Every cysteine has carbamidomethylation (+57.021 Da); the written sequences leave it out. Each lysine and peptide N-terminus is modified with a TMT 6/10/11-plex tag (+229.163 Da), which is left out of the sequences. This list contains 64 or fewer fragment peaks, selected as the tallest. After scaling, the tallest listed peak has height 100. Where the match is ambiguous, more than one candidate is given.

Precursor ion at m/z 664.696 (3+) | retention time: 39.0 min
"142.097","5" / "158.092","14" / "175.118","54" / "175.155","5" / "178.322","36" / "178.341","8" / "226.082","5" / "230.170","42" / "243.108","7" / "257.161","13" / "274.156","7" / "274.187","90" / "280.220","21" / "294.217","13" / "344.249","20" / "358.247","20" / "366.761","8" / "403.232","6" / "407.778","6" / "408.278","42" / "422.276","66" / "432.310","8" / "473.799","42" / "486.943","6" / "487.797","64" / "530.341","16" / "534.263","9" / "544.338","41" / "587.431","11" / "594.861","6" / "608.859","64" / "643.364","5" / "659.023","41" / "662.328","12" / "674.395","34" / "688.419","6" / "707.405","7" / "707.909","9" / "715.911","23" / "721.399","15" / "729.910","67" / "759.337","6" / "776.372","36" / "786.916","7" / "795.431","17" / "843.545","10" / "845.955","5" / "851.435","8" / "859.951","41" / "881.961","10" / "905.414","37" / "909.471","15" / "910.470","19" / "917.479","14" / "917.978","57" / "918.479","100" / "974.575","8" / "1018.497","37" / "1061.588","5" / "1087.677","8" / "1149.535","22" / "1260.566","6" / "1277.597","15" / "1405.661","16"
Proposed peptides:
1) KQQMLENQMEVR [confident]
Chemical formula: C78[13C]8H148N22[15N]2O25S2
Theoretical neutral mass: 1991.0698 Da
Explained intensity: 61%
Cleavages seen: 11 of 11
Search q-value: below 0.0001
From protein: Spectrin beta chain, non-erythrocytic 1 (SPTBN1, Q01082)
Taxon: Homo sapiens
Neutral mass: 1991.066 Da
Stretches of unproven order: none
Explained peaks: 158.092 (y1-NH3), 175.118 (y1), 230.170 (tag ion), 243.108 (internal-NQ), 257.161 (y2-NH3), 274.187 (y2), 294.217 (b1^2), 358.247 (b2^2), 403.232 (y3), 422.276 (b3^2), 487.797 (b4^2), 544.338 (b5^2), 587.431 (b1), 608.859 (b6^2), 659.023 (precursor-NH3^3), 662.328 (y5), 721.399 (b8-NH3^2), 729.910 (b8^2), 776.372 (y6), 786.916 (b9-NH3^2), 795.431 (b9^2), 843.545 (b3), 851.435 (b10-NH3^2), 859.951 (b10^2), 905.414 (y7), 1018.497 (y8), 1087.677 (b5), 1149.535 (y9), 1260.566 (y10-NH3), 1277.597 (y10), 1405.661 (y11)

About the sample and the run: The sample derives from Homo sapiens. Sample details: material: cultured cells. Cleavage enzyme: trypsin. For these measurements the instrument was Orbitrap Fusion Lumos and fragmentation was done by HCD.